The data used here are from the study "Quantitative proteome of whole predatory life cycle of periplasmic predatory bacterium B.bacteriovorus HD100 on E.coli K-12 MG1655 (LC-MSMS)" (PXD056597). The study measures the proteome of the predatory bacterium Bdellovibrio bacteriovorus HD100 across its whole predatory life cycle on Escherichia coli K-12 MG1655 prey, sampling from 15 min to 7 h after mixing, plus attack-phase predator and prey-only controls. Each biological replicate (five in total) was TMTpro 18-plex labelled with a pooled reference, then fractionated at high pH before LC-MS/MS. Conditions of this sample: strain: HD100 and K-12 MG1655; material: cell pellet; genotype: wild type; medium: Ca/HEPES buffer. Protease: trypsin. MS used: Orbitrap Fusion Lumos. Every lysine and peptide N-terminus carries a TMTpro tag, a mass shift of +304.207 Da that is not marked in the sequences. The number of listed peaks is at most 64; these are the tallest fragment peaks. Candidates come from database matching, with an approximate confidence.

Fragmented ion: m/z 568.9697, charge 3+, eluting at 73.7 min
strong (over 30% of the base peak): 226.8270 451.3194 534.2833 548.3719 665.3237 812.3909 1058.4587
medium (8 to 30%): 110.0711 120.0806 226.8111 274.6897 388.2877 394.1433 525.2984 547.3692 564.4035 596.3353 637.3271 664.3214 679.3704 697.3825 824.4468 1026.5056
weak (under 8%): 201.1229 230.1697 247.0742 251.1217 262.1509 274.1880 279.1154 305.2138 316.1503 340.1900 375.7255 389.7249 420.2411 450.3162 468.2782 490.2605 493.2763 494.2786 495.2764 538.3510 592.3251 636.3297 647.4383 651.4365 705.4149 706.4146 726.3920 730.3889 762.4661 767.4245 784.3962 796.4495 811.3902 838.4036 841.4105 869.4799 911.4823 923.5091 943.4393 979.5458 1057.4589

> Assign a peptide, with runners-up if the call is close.
DNMFMDVPK, 0.99

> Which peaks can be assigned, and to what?
451.32 -> y1, 548.37 -> y2, 274.69 -> y2^2, 647.44 -> y3, 762.47 -> y4, 420.24 -> b1, 534.28 -> b2, 665.32 -> b3, 812.39 -> b4, 943.44 -> b5, 1058.46 -> b6, 637.33 -> a3, 784.40 -> a4, 247.07 -> MD internal, 251.12 -> MF-CO internal, 279.12 -> MF internal, 394.14 -> FMD internal, 120.08 -> immonium F, 305.21 -> cleaved tag

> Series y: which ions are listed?
y1, y2, y3 and y4.

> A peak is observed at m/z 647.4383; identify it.
Ion y3 is the peak at m/z 647.4383: the last 3 residues (VPK), charge 1+.